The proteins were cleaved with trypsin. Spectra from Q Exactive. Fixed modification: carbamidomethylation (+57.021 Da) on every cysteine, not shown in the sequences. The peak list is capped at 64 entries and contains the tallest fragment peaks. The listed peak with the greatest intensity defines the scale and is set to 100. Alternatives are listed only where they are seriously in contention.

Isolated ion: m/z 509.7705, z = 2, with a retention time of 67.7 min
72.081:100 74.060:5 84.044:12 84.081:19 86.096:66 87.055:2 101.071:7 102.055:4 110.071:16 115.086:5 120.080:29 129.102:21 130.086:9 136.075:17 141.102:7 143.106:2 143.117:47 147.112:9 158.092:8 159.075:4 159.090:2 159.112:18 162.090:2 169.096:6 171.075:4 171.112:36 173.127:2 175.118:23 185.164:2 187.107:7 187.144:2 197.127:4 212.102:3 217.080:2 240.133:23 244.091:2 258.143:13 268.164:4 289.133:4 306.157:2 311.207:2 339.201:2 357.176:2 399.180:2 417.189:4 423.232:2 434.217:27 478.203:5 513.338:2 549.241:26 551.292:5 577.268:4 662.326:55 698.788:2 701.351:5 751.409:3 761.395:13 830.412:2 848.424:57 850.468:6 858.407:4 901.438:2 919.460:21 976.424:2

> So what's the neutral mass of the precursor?
Neutral mass: 1017.526 Da; formula: (m/z − 1.00728) × 2.

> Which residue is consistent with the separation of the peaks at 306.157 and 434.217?
The gap is 128.060, which matches glutamine (Q), residue mass 128.059.

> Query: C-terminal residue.
R, that is, arginine.

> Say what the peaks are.
y_1 +R 175.118, y_2 +M 306.157, y_3 +Q 434.217, y_4 +D 549.241, y_5 +L 662.326, y_6 +V 761.395, y_7 +S 848.424, y_8 +A 919.460, b_2 +VA 171.112, b_3 +S 258.143, y_1-NH3 158.092, y_2-NH3 289.133, y_3-NH3 417.189, y_7-H2O 830.412, b_3-H2O 240.133, b_4-H2O 339.201, a_2 143.117, internal AS 159.075, internal SV-CO 159.112, internal SV-H2O 169.096, internal SV 187.107, internal DQ 244.091, internal LDQ 357.176, immonium V 72.081, immonium Q-NH3 84.044, immonium L/I 86.096, immonium Q 101.071

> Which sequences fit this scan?
1) VASVLDQMR (confident)

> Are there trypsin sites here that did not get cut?
Zero.

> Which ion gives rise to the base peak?
m/z 72.081 is assigned as immonium V, that is, the immonium ion of valine.

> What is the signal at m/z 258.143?
m/z 258.143 corresponds to b_3, i.e. the first 3 residues (VAS), charge 1+.

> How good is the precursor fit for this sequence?
Compared with the calculated m/z (509.7711), the error amounts to -1.2 ppm.